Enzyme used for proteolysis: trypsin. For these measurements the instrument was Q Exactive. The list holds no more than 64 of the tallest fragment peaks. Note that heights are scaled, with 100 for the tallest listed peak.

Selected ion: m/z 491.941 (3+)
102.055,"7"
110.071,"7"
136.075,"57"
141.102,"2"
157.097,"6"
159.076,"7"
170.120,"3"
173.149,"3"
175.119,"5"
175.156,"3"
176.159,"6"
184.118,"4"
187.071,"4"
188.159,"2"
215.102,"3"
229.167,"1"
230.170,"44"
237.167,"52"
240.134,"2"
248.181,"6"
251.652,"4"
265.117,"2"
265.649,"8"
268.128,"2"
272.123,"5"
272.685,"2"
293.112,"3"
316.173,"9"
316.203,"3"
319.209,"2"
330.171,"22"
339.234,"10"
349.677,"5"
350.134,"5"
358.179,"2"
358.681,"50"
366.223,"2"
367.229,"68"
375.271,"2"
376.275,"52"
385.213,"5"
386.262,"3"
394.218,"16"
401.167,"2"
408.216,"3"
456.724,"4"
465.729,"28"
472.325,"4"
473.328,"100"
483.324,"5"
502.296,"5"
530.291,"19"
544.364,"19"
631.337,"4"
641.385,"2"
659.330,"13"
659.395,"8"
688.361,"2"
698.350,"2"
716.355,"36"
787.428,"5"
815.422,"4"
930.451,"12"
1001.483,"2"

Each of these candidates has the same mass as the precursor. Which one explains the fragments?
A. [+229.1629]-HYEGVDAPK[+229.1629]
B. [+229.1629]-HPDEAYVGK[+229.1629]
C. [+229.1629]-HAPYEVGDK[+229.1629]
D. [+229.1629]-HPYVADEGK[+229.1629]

A.

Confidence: 99%
Marked peaks: E immonium (102.055); H immonium (110.071); Y immonium (136.075); GV internal (157.097); EG-CO internal (159.076); b1++ (184.118); EG internal (187.071); VD internal (215.102); intact tag (230.170); y2++ (237.167); YE-CO internal (265.117); b2++ (265.649); GVD internal (272.123); y3++ (272.685); YE internal (293.112); b3++ (330.171); a1 (339.234); b4-H2O++ (349.677); YEG internal (350.134); b4++ (358.681); b1 (367.229); y1 (376.275); EGVD internal (401.167); b5++ (408.216); b6-H2O++ (456.724); b6++ (465.729); y2 (473.328); a2 (502.296); b2 (530.291); y3 (544.364); a3 (631.337); y4-H2O (641.385); b3 (659.330); y4 (659.395); a4 (688.361); b4-H2O (698.350); b4 (716.355); a5 (787.428); b5 (815.422); b6 (930.451); b7 (1001.483)